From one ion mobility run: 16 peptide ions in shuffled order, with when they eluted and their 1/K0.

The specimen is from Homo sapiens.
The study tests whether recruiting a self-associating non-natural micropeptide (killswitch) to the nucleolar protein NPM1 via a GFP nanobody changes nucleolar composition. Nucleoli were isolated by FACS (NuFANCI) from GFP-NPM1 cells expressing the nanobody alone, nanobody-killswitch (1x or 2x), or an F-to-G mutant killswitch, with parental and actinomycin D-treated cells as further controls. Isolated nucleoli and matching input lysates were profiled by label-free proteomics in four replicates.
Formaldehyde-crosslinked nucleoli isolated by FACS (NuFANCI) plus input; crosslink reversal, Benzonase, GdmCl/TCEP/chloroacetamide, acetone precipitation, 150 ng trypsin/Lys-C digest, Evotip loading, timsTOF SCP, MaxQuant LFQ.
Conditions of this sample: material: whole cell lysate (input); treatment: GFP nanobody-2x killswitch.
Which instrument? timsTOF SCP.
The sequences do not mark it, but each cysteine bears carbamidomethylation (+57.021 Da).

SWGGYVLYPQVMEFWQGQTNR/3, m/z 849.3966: 60.5 min, 1/K0 1.062
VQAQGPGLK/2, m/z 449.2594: 13.8 min, 1/K0 0.793
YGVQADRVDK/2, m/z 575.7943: 13.3 min, 1/K0 0.901
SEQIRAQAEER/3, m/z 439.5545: 11.5 min, 1/K0 0.758
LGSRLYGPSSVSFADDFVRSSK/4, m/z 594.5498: 39.6 min, 1/K0 0.896
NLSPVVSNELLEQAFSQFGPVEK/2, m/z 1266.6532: 61.2 min, 1/K0 1.335
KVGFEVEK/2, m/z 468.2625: 17.2 min, 1/K0 0.827
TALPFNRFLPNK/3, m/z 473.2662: 40.8 min, 1/K0 0.772
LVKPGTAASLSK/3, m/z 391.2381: 16.6 min, 1/K0 0.761
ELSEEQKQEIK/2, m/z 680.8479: 12.6 min, 1/K0 0.987
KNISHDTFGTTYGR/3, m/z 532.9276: 16.2 min, 1/K0 0.818
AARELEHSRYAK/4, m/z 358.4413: 10.9 min, 1/K0 0.692
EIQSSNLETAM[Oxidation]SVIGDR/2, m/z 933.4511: 43.2 min, 1/K0 1.124
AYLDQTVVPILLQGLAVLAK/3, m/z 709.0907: 64.7 min, 1/K0 0.979
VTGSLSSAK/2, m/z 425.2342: 11.7 min, 1/K0 0.772
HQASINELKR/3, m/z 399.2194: 12.7 min, 1/K0 0.707